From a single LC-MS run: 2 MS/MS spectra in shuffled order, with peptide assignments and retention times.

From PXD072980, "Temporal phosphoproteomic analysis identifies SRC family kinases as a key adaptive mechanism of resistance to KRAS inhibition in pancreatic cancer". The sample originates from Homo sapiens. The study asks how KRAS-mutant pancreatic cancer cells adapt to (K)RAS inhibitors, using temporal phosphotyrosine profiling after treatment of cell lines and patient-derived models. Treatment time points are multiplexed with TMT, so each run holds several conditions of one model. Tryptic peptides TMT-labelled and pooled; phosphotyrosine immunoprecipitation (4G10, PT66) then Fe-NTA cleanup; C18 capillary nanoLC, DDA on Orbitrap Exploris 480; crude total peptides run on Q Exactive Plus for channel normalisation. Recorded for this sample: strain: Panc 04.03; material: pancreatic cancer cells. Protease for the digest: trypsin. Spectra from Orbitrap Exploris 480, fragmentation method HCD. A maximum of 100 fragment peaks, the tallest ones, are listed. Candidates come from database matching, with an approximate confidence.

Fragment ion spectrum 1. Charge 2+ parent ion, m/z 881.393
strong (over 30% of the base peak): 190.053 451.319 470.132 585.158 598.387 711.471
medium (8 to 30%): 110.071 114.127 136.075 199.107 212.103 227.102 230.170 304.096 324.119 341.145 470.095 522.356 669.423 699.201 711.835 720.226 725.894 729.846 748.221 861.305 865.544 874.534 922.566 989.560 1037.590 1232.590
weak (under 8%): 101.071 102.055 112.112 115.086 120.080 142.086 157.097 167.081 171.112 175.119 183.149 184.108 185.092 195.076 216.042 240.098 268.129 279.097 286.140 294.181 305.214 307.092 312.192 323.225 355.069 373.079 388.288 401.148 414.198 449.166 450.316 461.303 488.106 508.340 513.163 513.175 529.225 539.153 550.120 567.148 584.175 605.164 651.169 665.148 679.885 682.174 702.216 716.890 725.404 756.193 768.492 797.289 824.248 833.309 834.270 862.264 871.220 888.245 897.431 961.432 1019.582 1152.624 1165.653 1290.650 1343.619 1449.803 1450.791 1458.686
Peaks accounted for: y1 +K[+304.2071] (451.319), y2 +F (598.387), y3 +L (711.471), y4 +Y (874.534), y5 +D (989.560), y6 +Y[+79.9663] (1232.590), y8 +PE (1458.686), y8++ (729.846), b1 +[+42.0106]-M[+15.9949] (190.053), b2 +N (304.096), b3 +P (401.148), b6 +EY[+79.9663]D (888.245), y7-H2O (1343.619), b2-CH4SO (240.098), b4-NH3 (513.163), b5-NH3 (756.193), b6-CH4SO (824.248), b6-NH3 (871.220), internal NP-CO (184.108), internal PE-CO (199.107), internal NP (212.103), internal PE (227.102), internal DY (279.097), internal NPE (341.145), internal EY[+79.9663]-H2O (355.069), internal EY[+79.9663] (373.079), internal EY[+79.9663]D-H2O (470.095), internal PEY[+79.9663] (470.132), internal EY[+79.9663]D (488.106), internal NPEY[+79.9663] (584.175), internal PEY[+79.9663]D (585.158), internal EY[+79.9663]DY (651.169), internal PEY[+79.9663]DY (748.221), internal PEY[+79.9663]DYL (861.305), immonium E (102.055), immonium F (120.080), immonium Y (136.075), immonium Y(ph) (216.042), cleaved tag (305.214)
Sequence: [+42.0106]-M[+15.9949]NPEY[+79.9663]DYLFK[+304.2071] (99%)
RT (min): 117.2

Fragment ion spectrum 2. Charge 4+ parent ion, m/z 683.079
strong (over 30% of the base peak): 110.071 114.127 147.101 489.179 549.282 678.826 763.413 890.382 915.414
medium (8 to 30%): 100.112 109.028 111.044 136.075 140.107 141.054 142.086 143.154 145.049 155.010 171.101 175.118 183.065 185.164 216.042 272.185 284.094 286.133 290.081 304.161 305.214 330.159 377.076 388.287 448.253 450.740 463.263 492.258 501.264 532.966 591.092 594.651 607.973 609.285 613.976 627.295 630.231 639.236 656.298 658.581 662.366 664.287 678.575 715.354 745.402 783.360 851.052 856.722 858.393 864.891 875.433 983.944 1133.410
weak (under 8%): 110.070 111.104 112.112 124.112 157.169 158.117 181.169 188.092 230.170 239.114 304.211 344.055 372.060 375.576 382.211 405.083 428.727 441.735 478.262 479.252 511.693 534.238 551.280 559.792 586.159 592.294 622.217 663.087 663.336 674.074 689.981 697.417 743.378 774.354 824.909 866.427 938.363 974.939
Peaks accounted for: y1 +R (175.118), y2 +E (304.161), y6 (664.287), y8 +PE (890.382), y9 +Y[+79.9663] (1133.410), y10++ +K[+304.2071] (783.360), y11++ +Y (864.891), y12++ +T (915.414), y13++ +H (983.944), y13+++ (656.298), y14+++ +T (689.981), b2 +[+304.2071]-ED (549.282), b3 +I (662.366), b4 +T (763.413), b5++ +H (450.740), b6++ +T (501.264), b8+++ +YK[+304.2071] (532.966), b9+++ +Y[+79.9663] (613.976), y10-H2O++ (774.354), y13-H2O++ (974.939), b4-H2O (745.402), b5-H2O++ (441.735), b6-H2O++ (492.258), precursor-H3PO4++++ (658.581), precursor-H2O++++ (678.575), precursor-NH3++++ (678.826), internal TH (239.114), internal TYK[+304.2071] (697.417), immonium H (110.071), immonium Y (136.075), immonium Y(ph) (216.042), cleaved tag (305.214)
Sequence: [+304.2071]-EDITHTYK[+304.2071]Y[+79.9663]PEGSSEER (95%)
RT (min): 49.9